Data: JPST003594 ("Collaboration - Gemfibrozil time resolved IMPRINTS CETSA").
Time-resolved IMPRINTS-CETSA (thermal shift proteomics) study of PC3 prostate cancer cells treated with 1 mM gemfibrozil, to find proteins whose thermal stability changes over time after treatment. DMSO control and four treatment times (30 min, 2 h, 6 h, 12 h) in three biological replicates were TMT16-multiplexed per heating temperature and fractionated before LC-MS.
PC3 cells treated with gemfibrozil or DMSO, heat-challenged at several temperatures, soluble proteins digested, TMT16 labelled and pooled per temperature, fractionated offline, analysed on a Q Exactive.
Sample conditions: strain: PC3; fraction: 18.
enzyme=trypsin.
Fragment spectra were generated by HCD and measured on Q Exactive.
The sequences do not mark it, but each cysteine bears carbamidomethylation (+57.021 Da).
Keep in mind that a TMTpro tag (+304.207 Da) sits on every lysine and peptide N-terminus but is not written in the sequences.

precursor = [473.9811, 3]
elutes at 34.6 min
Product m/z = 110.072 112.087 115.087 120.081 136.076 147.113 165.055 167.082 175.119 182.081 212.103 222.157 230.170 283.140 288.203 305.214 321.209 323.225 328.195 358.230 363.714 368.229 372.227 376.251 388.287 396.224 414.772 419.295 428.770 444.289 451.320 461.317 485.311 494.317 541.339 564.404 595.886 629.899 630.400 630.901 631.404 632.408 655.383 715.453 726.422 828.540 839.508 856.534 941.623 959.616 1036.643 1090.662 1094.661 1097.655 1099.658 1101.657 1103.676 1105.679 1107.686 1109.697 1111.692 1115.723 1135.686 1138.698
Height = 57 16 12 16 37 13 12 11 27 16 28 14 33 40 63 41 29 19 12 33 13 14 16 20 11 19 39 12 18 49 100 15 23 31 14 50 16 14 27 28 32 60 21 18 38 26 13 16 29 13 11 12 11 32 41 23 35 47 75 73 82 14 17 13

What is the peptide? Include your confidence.
1) RPNAILK | highly likely, 95%

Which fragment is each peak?
R-NH3 immonium at 112.087, cleaved tag at 305.214, b3-NH3++ at 328.195, b4-NH3++ at 363.714, b4++ at 372.227, b5++ at 428.770, y1 at 451.320, b1 at 461.317, b6++ at 485.311, b2-NH3 at 541.339, y2 at 564.404, b3-NH3 at 655.383, b4-NH3 at 726.422, a5 at 828.540, b5-NH3 at 839.508, b5 at 856.534, y6 at 959.616

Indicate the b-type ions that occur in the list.
b1, b4, b5 and b6.

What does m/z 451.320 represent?
The peak at m/z 451.320 belongs to y1, i.e. the last residue (K), charge 1+.

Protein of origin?
MAP kinase-activated protein kinase 2 (MAPKAPK2, P49137), residues 198 to 204.

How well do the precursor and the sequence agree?
The mass error is -0.3 ppm, as the calculated m/z is 473.9812.